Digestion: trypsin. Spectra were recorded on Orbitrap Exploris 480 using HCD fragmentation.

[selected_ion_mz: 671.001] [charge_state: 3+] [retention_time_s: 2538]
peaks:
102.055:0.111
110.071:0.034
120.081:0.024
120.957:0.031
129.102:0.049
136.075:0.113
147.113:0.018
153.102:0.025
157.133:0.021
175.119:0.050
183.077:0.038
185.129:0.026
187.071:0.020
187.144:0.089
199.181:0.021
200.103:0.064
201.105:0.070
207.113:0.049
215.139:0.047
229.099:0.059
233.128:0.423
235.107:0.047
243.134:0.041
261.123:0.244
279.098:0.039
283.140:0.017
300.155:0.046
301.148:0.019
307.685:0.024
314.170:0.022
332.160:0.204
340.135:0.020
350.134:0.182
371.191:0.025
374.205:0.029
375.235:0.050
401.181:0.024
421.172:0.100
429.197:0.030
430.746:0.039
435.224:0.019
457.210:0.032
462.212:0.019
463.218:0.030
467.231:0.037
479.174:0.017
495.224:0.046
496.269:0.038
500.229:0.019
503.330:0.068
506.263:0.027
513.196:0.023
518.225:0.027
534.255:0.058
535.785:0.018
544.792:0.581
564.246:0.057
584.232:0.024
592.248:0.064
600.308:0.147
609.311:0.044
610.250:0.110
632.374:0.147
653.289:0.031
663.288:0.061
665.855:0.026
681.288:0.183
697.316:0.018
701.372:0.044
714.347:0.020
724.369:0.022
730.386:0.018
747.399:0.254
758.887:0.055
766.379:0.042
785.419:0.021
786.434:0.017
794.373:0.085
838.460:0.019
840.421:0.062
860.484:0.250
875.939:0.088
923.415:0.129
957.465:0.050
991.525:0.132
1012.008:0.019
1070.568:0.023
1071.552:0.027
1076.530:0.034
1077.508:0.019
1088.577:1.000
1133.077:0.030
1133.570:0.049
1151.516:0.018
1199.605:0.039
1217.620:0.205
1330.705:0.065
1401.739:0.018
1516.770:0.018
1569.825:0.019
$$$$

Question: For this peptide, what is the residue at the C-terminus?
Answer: Arginine, written R.

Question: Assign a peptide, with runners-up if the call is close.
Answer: PYAYDALEPMLDEKTVR
How sure: secure

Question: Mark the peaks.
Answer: y(1) at 175.119, y(3) at 375.235, y(4) at 503.330, y(5) at 632.374, y(6) at 747.399, y(6)^2 at 374.205, y(7) at 860.484, y(7)^2 at 430.746, y(8) at 991.525, y(8)^2 at 496.269, y(9) at 1088.577, y(9)^2 at 544.792, y(10) at 1217.620, y(10)^2 at 609.311, y(11) at 1330.705, y(11)^2 at 665.855, y(12) at 1401.739, y(12)^2 at 701.372, y(13) at 1516.770, y(13)^2 at 758.887, y(14)^2 at 840.421, y(15)^2 at 875.939, y(16)^2 at 957.465, b(2) at 261.123, b(3) at 332.160, b(4) at 495.224, b(5) at 610.250, b(6) at 681.288, b(7) at 794.373, b(8) at 923.415, b(10) at 1151.516, y(5)-H2O^2 at 307.685, y(9)-H2O at 1070.568, y(9)-NH3 at 1071.552, y(9)-H2O^2 at 535.785, y(10)-H2O at 1199.605, y(10)-H2O^2 at 600.308, a(2) at 233.128, a(4) at 467.231, a(6) at 653.289, a(7) at 766.379, AL-CO internal at 157.133, AL internal at 185.129, DA internal at 187.071, PM-CO internal at 201.105, YA-CO internal at 207.113, LE-CO internal at 215.139, PM internal at 229.099, YA internal at 235.107, LE internal at 243.134, YD internal at 279.098, DAL internal at 300.155, ALE internal at 314.170, AYD internal at 350.134, AYDA internal at 421.172, DALE internal at 429.197, PMLD internal at 457.210, YDAL internal at 463.218, YAYD internal at 513.196, PMLDEK internal at 714.347, immonium E at 102.055, immonium Y at 136.075

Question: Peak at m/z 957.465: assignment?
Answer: The peak at m/z 957.465 comes from y(16)^2, that is, the last 16 residues (YAYDALEPMLDEKTVR), charge 2+.

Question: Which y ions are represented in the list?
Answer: y1, y3, y4, y5, y6, y7, y8, y9, y10, y11, y12, y13, y14, y15 and y16.

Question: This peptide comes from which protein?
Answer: Superoxide dismutase (Amuc_1592, B2ULM5), residues 23 to 39.